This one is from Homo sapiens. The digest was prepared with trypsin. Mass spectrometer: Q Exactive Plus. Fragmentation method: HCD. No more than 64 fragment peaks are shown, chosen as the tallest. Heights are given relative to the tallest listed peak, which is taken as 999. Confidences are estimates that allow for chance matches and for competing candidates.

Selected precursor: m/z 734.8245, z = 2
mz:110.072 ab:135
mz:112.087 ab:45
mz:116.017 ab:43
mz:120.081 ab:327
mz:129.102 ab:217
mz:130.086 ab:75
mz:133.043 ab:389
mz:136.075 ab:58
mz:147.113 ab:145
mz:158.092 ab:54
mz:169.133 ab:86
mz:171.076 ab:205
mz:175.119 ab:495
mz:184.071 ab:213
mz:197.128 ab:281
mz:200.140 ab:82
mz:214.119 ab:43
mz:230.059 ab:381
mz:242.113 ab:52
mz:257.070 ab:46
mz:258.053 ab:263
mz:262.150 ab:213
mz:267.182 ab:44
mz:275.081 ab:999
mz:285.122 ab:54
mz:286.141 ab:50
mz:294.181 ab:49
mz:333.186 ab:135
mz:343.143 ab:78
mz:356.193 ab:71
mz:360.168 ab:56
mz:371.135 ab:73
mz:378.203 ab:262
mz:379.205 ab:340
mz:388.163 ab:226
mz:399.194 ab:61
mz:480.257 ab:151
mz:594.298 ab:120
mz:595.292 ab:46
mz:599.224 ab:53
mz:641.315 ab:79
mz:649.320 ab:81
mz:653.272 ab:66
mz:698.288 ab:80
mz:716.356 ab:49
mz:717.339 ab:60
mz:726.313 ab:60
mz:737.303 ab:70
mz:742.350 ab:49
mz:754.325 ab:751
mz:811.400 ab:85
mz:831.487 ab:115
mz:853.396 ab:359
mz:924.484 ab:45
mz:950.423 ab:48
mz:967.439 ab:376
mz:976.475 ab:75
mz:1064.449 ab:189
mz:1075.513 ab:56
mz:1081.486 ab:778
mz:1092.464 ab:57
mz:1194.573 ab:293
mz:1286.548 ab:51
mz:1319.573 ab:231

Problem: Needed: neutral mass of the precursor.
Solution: Computed: 1467.634 Da. Method: (m/z − 1.00728) × 2.

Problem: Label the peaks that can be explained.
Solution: 175.119 (y1+ +R) | 262.150 (y2+ +S) | 333.186 (y3+ +A) | 480.257 (y4+ +F) | 594.298 (y5+ +N) | 754.325 (y6+ +C[Carbamidomethyl]) | 853.396 (y7+ +V) | 967.439 (y8+ +N) | 1081.486 (y9+ +N) | 1194.573 (y10+ +I) | 275.081 (b2+ +C[Carbamidomethyl]N) | 388.163 (b3+ +I) | 158.092 (y1-NH3+) | 737.303 (y6-NH3+) | 950.423 (y8-NH3+) | 1064.449 (y9-NH3+) | 257.070 (b2-H2O+) | 258.053 (b2-NH3+) | 371.135 (b3-NH3+) | 599.224 (b5-NH3+) | 698.288 (b6-NH3+) | 133.043 (a1+) | 360.168 (a3+) | 726.313 (precursor-NH3++) | 214.119 (int NV) | 112.087 (immonium R-NH3) | 120.081 (immonium F)

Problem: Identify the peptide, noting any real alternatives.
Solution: C[Carbamidomethyl]NINNVC[Carbamidomethyl]NFASR - 99%

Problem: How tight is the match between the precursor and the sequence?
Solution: We calculate m/z 734.8246, so the error is -0.2 ppm.

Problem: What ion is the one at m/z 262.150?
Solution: Ion y2+ is the peak at m/z 262.150: the last 2 residues (SR), charge 1+.